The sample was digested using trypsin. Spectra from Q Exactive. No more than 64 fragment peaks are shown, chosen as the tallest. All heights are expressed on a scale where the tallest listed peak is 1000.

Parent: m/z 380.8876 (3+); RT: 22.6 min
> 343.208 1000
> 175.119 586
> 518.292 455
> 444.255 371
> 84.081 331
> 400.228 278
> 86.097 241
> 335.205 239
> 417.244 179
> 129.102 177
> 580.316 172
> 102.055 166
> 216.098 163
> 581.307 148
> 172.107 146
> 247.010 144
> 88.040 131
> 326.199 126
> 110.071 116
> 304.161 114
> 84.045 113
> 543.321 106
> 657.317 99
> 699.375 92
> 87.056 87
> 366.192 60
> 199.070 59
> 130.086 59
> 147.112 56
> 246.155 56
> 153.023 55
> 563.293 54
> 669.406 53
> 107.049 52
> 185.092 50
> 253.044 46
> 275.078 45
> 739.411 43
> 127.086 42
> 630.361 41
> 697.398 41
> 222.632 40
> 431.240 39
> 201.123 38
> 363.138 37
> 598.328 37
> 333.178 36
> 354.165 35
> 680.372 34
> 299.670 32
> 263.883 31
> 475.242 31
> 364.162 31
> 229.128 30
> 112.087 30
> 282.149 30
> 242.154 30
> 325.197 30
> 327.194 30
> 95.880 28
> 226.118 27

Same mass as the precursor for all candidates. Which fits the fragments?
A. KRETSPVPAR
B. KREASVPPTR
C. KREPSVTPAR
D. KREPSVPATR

C = KREPSVTPAR.

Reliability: 99%
Fragment annotation: 343.208 = y3+, 175.119 = y1+, 444.255 = y4+, 84.081 = K-NH3 immonium, 580.316 = b5-H2O+, 102.055 = E immonium, 581.307 = b5-NH3+, 172.107 = y3++, 84.045 = E-H2O immonium, 543.321 = y5+, 246.155 = y2+, 669.406 = a6+, 630.361 = y6+, 697.398 = b6+, 222.632 = y4++, 598.328 = b5+, 680.372 = b6-NH3+, 299.670 = b5++, 229.128 = y2-NH3+, 112.087 = R-NH3 immonium, 325.197 = y3-H2O+